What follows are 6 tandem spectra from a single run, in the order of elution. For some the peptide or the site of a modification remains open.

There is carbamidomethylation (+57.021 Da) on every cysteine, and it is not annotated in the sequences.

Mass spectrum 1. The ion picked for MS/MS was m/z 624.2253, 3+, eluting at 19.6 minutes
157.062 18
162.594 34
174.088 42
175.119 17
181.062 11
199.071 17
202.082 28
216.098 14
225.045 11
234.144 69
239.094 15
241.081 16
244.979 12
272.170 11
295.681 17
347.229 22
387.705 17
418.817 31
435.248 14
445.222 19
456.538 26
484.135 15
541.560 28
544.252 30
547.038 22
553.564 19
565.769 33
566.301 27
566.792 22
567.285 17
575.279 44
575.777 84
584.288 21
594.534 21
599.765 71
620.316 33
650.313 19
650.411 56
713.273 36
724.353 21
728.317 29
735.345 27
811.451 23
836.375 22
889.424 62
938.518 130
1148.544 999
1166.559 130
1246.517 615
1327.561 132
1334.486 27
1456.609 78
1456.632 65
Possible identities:
1) NSQEES[+79.9663]EDS[+79.9663]DDKLSK, probability 80%
2) NS[+79.9663]QEESEDS[+79.9663]DDKLSK, probability 10%
Positional isomers that this scan does not fully resolve.
Fragment matches (best match): [(234.144, "y2"), (889.424, "y8-H3PO4"), (174.088, "a2"), (202.082, "b2"), (347.229, "y3"), (445.222, "y8-H3PO4++"), (387.705, "y7-H3PO4++"), (295.681, "y5++")]

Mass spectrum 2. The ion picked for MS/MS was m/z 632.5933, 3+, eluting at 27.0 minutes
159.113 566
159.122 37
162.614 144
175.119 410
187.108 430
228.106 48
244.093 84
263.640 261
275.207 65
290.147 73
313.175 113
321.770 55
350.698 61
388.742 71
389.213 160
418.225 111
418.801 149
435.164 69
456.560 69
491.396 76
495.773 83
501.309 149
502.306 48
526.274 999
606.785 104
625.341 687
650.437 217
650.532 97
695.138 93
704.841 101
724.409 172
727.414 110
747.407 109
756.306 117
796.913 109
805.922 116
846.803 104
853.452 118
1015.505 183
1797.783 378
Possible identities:
1) SAKDS[+79.9663]DDDEEVVHVDR, probability 70%
2) S[+79.9663]AKDSDDDEEVVHVDR, probability 25%
Positional isomers that this scan does not fully resolve.
Fragment matches (best match): [(526.274, "y4"), (625.341, "y5"), (175.119, "y1"), (263.640, "y4++"), (724.409, "y6"), (389.213, "y3"), (853.452, "y7"), (313.175, "y5++"), (418.225, "y7-H2O++"), (290.147, "y2")]

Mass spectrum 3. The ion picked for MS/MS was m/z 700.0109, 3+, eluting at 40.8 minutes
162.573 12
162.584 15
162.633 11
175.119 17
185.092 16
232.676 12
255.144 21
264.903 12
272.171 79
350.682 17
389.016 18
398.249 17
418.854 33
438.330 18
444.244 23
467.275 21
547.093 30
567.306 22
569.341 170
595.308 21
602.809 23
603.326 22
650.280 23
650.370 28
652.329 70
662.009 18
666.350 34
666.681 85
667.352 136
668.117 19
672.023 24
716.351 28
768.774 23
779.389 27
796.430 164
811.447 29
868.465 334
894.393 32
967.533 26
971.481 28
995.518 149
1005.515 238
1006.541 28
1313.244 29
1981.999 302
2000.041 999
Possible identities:
1) RQLS[+79.9663]LTDAQHGNQPTVPR, probability 90%
2) RQLSLT[+79.9663]DAQHGNQPTVPR, probability 10%
Positional isomers that this scan does not fully resolve.
Chemical formula: C84H141N30O31P
Error: -0.4 ppm
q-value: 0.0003
Fragment matches (best match): [(868.465, "y8"), (1005.515, "y9"), (569.341, "y5"), (796.430, "b7-H3PO4"), (995.518, "b9-H3PO4"), (667.352, "precursor-H3PO4+++"), (272.171, "y2"), (652.329, "b12-H3PO4++"), (894.393, "b7"), (811.447, "y7"), (971.481, "y17++"), (716.351, "b13-H3PO4++"), (779.389, "b6"), (602.809, "y11++"), (467.275, "b4-H3PO4"), (255.144, "y2-NH3"), (595.308, "b11-H3PO4++"), (175.119, "y1"), (398.249, "b3")]

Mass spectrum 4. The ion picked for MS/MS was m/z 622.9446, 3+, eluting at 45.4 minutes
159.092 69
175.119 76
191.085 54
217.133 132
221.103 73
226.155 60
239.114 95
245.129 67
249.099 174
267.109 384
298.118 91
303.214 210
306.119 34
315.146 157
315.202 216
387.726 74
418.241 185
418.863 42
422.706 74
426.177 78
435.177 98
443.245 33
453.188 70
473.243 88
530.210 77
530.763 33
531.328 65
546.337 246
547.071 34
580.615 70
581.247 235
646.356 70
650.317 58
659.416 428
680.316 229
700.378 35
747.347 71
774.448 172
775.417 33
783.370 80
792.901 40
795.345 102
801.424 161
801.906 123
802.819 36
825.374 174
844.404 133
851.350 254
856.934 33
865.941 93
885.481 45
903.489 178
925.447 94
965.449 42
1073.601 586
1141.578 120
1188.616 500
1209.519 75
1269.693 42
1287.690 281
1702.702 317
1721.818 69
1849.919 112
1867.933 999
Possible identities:
1) S[+79.9663]MSDPKPLSPTSEDPAK, probability 60%
2) SMS[+79.9663]DPKPLSPTSEDPAK, probability 20%
3) SMSDPKPLS[+79.9663]PTSEDPAK, probability 5%
Positional isomers that this scan does not fully resolve.
Fragment matches (best match): [(1702.702, "b16-H2O"), (315.202, "y3"), (315.146, "y6-NH3++"), (844.404, "y8"), (1141.578, "y11"), (925.447, "b9-H3PO4"), (422.706, "y8++"), (747.347, "y7")]

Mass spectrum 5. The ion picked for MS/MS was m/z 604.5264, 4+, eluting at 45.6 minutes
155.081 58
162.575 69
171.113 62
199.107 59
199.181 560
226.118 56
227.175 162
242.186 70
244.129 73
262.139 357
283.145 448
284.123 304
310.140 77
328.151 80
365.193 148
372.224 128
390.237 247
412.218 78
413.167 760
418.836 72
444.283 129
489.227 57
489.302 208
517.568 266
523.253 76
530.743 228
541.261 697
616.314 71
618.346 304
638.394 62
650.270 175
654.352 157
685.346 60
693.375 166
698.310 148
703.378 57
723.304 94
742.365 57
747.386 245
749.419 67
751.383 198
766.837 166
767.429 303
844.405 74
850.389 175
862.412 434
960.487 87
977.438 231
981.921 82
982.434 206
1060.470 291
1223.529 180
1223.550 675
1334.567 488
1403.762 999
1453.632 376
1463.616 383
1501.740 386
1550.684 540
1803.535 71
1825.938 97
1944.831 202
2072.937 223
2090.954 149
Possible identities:
1) LLKPGEEPTEYT[+79.9663]DDEEVKDK, probability 98%
Chemical formula: C101H160N23O43P
Error: -0.5 ppm
Fragment matches: [(413.167, "internal PGEE"), (1223.550, "y10-H3PO4"), (199.181, "a2"), (1550.684, "y13-H3PO4"), (862.412, "y7"), (1453.632, "y12-H3PO4"), (262.139, "y2"), (618.346, "y5"), (284.123, "internal PGE"), (767.429, "b7"), (1060.470, "y9-H3PO4"), (390.237, "y3"), (747.386, "y6"), (977.438, "y8"), (530.743, "y9-H3PO4++"), (489.302, "y4"), (850.389, "b15-H3PO4++"), (227.175, "b2"), (2090.954, "y18-H3PO4"), (365.193, "y6-H2O++"), (372.224, "y3-H2O"), (981.921, "y17-H3PO4++"), (328.151, "internal EPT"), (412.218, "internal KPGE"), (310.140, "internal EPT-H2O"), (844.405, "y7-H2O"), (244.129, "y2-H2O"), (242.186, "internal LK"), (749.419, "b7-H2O"), (171.113, "internal PT-CO"), (199.107, "internal PT"), (155.081, "internal PG"), (489.227, "y8++")]

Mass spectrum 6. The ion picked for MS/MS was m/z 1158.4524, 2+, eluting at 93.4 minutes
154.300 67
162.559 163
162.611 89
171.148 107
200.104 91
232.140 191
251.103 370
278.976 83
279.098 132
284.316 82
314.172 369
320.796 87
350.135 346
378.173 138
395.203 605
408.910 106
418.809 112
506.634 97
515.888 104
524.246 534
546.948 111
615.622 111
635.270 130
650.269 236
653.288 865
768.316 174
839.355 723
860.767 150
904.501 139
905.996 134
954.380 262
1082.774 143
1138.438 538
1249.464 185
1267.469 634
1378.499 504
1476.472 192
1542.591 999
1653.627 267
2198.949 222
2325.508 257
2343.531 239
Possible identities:
1) VVDYAQFQES[+79.9663]DDADEEYGR, probability 99%
Chemical formula: C95H135N24O42P
Error: -0.0 ppm
Fragment matches: [(1542.591, "y13-H3PO4"), (653.288, "y5"), (839.355, "y7"), (1267.469, "y11-H3PO4"), (395.203, "y3"), (1138.438, "y10-H3PO4"), (524.246, "y4"), (251.103, "internal DY-CO"), (314.172, "b3"), (350.135, "internal DYA"), (954.380, "y8"), (1476.472, "y12-NH3"), (232.140, "y2"), (768.316, "y6"), (378.173, "y3-NH3"), (279.098, "internal DY"), (635.270, "y5-H2O"), (171.148, "a2"), (200.104, "internal AQ")]

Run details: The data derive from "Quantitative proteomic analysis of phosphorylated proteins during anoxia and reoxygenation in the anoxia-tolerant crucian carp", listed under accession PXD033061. Sample origin: Carassius carassius. The study asks how protein phosphorylation in the brain and liver of the anoxia-tolerant crucian carp changes during anoxia and reoxygenation. Fish were kept 5 days in normoxia, 5 days in anoxia, or 5 days in anoxia followed by 1 day of reoxygenation, and phosphopeptides were quantified label-free. This deposit holds only brain runs. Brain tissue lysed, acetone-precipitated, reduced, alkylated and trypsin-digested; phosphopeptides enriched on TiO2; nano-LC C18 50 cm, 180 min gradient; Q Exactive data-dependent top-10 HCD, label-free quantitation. Recorded for this sample: material: brain; extract: phosphopeptides (TiO2 enrichment). The protease used was trypsin. The measurements were made on Q Exactive.